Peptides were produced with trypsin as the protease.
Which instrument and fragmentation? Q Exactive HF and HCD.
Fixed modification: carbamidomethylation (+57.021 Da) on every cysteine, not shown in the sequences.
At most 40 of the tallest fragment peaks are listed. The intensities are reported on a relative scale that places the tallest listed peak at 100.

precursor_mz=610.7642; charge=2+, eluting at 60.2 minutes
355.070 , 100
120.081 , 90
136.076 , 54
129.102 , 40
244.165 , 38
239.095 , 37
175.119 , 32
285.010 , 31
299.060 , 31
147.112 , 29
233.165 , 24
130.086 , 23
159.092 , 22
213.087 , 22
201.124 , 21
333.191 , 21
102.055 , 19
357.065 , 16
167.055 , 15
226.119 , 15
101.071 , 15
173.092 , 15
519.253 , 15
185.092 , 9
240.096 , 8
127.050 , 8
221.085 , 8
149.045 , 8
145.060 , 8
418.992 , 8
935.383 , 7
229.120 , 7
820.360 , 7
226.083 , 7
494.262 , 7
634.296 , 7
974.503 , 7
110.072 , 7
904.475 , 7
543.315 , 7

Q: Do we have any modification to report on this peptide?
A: Nope.

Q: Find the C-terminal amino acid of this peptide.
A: That is lysine (K).

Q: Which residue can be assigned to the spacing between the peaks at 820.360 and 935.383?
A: Between the peaks lies a gap of 115.023, matching aspartate (D), for which the residue mass is 115.027.

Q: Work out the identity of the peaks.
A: 147.112 [y1 +K] | 333.191 [y2 +W] | 519.253 [y4 +GE] | 820.360 [y6 +WD] | 935.383 [y7 +D] | 129.102 [y1-H2O] | 130.086 [y1-NH3] | 145.060 [a2] | 102.055 [imm E] | 159.092 [imm W]

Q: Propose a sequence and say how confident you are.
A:
- GDIDWDGEWK (prob. 99%)